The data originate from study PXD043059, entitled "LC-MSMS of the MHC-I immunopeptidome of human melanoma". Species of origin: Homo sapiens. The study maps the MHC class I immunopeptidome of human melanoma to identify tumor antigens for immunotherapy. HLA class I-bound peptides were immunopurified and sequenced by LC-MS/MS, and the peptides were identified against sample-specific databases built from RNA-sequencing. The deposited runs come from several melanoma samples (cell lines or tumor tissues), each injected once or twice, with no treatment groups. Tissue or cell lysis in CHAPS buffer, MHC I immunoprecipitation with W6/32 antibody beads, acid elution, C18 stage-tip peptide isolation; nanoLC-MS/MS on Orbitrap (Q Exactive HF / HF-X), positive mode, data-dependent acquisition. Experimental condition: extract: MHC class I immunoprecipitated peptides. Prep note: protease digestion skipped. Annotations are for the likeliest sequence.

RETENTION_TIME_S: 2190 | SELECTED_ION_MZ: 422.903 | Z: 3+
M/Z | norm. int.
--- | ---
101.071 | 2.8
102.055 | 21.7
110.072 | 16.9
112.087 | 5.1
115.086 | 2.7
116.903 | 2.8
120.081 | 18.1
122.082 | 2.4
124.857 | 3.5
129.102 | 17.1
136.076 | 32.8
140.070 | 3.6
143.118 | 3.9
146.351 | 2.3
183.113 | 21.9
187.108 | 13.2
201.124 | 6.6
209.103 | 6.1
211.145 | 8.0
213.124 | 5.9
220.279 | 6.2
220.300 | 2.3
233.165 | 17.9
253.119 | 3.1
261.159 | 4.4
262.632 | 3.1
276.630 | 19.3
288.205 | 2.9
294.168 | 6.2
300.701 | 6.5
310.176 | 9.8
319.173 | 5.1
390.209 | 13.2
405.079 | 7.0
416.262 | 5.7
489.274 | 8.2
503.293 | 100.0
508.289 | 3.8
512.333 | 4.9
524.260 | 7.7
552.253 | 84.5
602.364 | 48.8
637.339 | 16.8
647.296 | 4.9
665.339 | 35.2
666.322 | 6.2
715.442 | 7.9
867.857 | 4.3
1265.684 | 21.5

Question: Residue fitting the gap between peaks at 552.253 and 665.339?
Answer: Observed 113.086, residue mass 113.084, matched to leucine or isoleucine (L/I).

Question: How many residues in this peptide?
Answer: Its length is 10 residues.

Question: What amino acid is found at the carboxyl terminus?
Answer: L/I = leucine or isoleucine.

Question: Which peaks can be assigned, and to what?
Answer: y2 (288.205), y3 (416.262), y4 (503.293), y5 (602.364), y6 (715.442), b2 (294.168), b4 (552.253), b4²⁺ (276.630), b5 (665.339), a4 (524.260), a5 (637.339), internal VS (187.108), imm. Q (101.071), imm. E (102.055), imm. H (110.072), imm. R-NH3 (112.087)

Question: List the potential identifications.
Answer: RHEEIVSQRL
Certainty: almost certain, 99%